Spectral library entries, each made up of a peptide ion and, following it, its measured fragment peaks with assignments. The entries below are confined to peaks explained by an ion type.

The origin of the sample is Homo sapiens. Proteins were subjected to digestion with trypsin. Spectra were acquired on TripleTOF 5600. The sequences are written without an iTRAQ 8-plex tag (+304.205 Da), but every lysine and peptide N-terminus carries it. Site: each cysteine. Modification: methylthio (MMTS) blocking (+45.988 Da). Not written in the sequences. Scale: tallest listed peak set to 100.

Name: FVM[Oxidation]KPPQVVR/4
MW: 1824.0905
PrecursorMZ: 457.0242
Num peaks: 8
175.12 24 y(1)
299.69 8 y(5)(2+)
305.21 100 intact tag
348.21 8 y(6)(2+)
452.28 95 b(1)
551.35 41 b(2)
598.37 70 y(5)
695.42 48 y(6)
Conf.: probable, 90%

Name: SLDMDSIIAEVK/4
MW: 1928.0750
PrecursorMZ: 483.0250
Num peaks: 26
104.05 10 immonium M
173.09 8 internal-AE-CO
185.13 12 internal-IA
201.09 18 internal-AE
201.12 11 internal-SI
219.08 11 internal-DM-CO
247.08 16 internal-DM
298.14 10 internal-DSI-H2O
305.21 35 intact tag
314.17 6 internal-IAE
316.15 8 internal-DSI
334.11 5 internal-MDS
392.24 43 b(1)
451.32 100 y(1)
487.32 5 b(2)-H2O
505.33 17 b(2)
550.38 28 y(2)
620.35 58 b(3)
661.41 6 y(3)-H2O
679.43 6 y(3)
750.46 21 y(4)
751.40 7 b(4)
866.42 12 b(5)
935.44 24 b(6)-H2O
953.45 15 b(6)
1066.54 7 b(7)
Conf.: confident, 99%